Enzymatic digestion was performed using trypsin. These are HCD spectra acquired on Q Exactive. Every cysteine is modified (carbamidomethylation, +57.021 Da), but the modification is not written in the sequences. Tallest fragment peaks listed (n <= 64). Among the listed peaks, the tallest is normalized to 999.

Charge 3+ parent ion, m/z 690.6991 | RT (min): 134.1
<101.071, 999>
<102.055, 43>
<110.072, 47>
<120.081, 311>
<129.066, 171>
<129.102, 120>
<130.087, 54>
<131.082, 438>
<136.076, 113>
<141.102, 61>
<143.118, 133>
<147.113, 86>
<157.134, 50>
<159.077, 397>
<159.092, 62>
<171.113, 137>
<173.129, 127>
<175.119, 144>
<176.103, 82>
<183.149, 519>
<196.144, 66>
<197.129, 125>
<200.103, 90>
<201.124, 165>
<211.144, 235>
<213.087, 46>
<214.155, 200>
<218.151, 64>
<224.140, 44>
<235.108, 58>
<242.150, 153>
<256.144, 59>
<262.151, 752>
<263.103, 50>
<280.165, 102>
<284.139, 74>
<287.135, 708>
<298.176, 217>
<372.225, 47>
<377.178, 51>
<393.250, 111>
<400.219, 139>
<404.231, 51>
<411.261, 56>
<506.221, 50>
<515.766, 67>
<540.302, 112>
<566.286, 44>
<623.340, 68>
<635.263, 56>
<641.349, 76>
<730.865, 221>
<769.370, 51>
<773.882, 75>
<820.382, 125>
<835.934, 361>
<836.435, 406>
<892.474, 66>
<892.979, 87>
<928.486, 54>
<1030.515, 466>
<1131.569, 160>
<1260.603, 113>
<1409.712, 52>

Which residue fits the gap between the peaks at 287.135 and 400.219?
The separation is 113.084, consistent with leucine or isoleucine (L/I) at residue mass 113.084.

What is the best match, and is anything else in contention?
SAQLPISLETPIGKEEDSR, probability 90%

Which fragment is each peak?
101.071,imm(Q)
102.055,imm(E)
131.082,a2
143.118,internal-IG-CO
159.077,b2
171.113,internal-IG
173.129,internal-IS-CO
175.119,y1
183.149,internal-LP-CO
200.103,internal-AQ
201.124,internal-IS
211.144,internal-LP
214.155,internal-QL-CO
242.150,internal-QL
262.151,y2
280.165,internal-PIS-H2O
287.135,b3
298.176,internal-PIS
372.225,a4
377.178,y3
400.219,b4
411.261,internal-LPIS
506.221,y4
515.766,y9^2
540.302,internal-PISLE
566.286,y10^2
635.263,y5
641.349,internal-PISLET
730.865,y13^2
820.382,y7
835.934,y15^2
836.435,y15^2 iso1
892.474,y16^2
892.979,y16^2 iso1
1030.515,y9
1131.569,y10
1260.603,y11

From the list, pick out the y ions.
y1, y2, y3, y4, y5, y7, y9, y10, y11, y13, y15 and y16.